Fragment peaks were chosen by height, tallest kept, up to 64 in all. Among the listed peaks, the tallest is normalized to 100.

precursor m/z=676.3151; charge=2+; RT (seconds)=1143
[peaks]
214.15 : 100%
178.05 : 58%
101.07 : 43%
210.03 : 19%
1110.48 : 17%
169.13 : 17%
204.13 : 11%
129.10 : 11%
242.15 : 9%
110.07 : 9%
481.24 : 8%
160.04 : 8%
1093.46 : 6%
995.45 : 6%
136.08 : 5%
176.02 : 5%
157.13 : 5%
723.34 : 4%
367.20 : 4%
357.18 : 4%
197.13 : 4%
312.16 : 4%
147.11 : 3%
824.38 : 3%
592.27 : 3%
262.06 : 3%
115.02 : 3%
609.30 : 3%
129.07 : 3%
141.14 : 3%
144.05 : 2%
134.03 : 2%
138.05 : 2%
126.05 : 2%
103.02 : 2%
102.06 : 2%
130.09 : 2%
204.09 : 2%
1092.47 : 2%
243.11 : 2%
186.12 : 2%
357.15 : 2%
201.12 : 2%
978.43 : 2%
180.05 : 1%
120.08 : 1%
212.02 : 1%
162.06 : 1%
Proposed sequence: (+57.02)-AIDGNTNQNYGK (85%)
PTMs: carbamidomethylation on the N-terminus
Elemental formula: C55H86N18O22
Precursor error: -0.6 ppm
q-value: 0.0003
Neutral mass: 1350.616 Da
Stretches of unproven order: G4-N5
Fragment ions: a2 214.15, a1 101.07, y10 1110.48, y2 204.13, y1-H2O 129.10, b2 242.15, y4 481.24, y10-NH3 1093.46, y9 995.45, immonium Y 136.08, y6 723.34, y3 367.20, b3 357.18, y1 147.11, y7 824.38, y5-NH3 592.27, y5 609.30, b1 129.07, y1-NH3 130.09, y10-H2O 1092.47, internal NQ 243.11, y2-H2O 186.12, internal NQN 357.15, y9-NH3 978.43

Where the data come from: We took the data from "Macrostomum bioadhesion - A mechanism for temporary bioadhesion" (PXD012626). The sample derives from Macrostomum lignano. Protein cleavage by trypsin. Acquisition details: instrument Q Exactive, fragmentation HCD.